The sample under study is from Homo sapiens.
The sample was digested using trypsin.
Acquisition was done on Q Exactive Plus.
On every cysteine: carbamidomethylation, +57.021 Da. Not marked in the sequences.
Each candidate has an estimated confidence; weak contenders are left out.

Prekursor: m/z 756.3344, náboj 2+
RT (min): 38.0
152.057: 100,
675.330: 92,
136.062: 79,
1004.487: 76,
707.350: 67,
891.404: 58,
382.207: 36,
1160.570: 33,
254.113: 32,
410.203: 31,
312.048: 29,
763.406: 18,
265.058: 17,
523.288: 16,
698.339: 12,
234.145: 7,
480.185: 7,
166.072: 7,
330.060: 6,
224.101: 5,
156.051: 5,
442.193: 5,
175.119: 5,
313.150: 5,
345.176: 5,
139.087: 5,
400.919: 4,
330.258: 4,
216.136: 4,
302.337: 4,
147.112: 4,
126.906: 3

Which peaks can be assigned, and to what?
y1 +K: 147.112
y2 +S: 234.145
y6: 675.330
y8 +SE: 891.404
y9 +L: 1004.487
y11 +GV: 1160.570
b2 +S(+79.97)P: 265.058
y2-H2O: 216.136
y3-H2O: 345.176
b3-H3PO4: 254.113
b5-H3PO4: 410.203
b6-H3PO4: 523.288
prec-H3PO4++: 707.350
int(PSQ): 313.150
int(EPSQ): 442.193

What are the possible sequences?
1) S(+79.97)PSGVLSEPSQESK (0.99)

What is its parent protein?
Isoform 3 of Formin-1 (FMN1, Q68DA7-3), residues 168 to 181.

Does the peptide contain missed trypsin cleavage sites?
Count: 0.